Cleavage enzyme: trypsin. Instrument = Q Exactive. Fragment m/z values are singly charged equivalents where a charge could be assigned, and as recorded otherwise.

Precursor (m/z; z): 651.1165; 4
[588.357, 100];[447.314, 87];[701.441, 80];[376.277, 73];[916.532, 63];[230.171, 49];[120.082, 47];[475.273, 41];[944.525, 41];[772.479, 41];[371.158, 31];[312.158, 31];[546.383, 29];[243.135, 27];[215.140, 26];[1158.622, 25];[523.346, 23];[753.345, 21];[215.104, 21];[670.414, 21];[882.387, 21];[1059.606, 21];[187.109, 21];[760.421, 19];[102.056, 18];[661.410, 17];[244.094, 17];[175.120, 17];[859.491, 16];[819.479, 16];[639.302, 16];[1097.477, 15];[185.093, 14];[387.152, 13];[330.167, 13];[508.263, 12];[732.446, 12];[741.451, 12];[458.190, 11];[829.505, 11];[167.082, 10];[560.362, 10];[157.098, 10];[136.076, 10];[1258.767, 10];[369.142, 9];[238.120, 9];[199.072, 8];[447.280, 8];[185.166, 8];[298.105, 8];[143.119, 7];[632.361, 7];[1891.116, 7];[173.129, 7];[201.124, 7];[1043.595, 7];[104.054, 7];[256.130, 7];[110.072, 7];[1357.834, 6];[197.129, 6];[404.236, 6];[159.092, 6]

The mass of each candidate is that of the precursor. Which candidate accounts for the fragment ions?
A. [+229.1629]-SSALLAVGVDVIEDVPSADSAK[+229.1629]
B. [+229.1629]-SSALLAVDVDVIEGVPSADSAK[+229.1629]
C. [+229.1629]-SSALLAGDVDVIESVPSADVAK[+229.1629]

Which one? C, [+229.1629]-SSALLAGDVDVIESVPSADVAK[+229.1629].

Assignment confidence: secure, 99%
Peaks accounted for:
588.357: b4
447.314: y2
701.441: b5
376.277: y1
916.532: y7
230.171: tag ion
475.273: b3
944.525: b8
772.479: b6
371.158: internal-PSAD
312.158: internal-IES-H2O
546.383: y3
243.135: internal-IE
215.140: internal-IE-CO
1158.622: b10
215.104: internal-DV
187.109: internal-SV
102.056: imm(E)
661.410: y4
244.094: internal-AGD
819.479: y6
185.093: internal-PS
387.152: internal-GDVD
330.167: internal-IES
732.446: y5
829.505: b7
167.082: internal-PS-H2O
560.362: a4
157.098: internal-PS-CO
238.120: internal-PSA-H2O
447.280: a3
1043.595: b9
256.130: internal-PSA
197.129: internal-VP
404.236: b2